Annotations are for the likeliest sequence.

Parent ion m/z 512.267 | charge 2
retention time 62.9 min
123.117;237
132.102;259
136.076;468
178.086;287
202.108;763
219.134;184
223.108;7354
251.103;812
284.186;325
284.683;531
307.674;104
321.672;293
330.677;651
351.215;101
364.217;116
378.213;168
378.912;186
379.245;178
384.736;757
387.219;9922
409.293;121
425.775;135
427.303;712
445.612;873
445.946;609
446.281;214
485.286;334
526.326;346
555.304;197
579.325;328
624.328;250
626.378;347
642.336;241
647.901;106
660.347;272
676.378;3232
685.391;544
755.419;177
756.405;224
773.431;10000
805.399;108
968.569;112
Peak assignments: y1 +L 132.102, y2 +S 219.134, y5 +RGF 579.325, y6 +P 676.378, y7 +P 773.431, y7++ 387.219, b2 +SY 251.103, b7 805.399, y7-H2O 755.419, y7-NH3 756.405, y7-H2O++ 378.213, a2 223.108, PPR internal 351.215, PPRGF internal 555.304, PPRGFS internal 642.336, immonium Y 136.076
Rank 1: SYPPRGFSL [99%]
Intensity explained: 78%; Bonds covered: 5 of 8

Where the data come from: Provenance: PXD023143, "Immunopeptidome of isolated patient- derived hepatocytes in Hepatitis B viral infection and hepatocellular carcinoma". The origin of the sample is Homo sapiens. Sample conditions: extract: HLA-I bound peptides (immunoprecipitation). No protease digestion was performed before the peptides were measured. Spectra were recorded on Orbitrap Fusion Lumos using HCD fragmentation.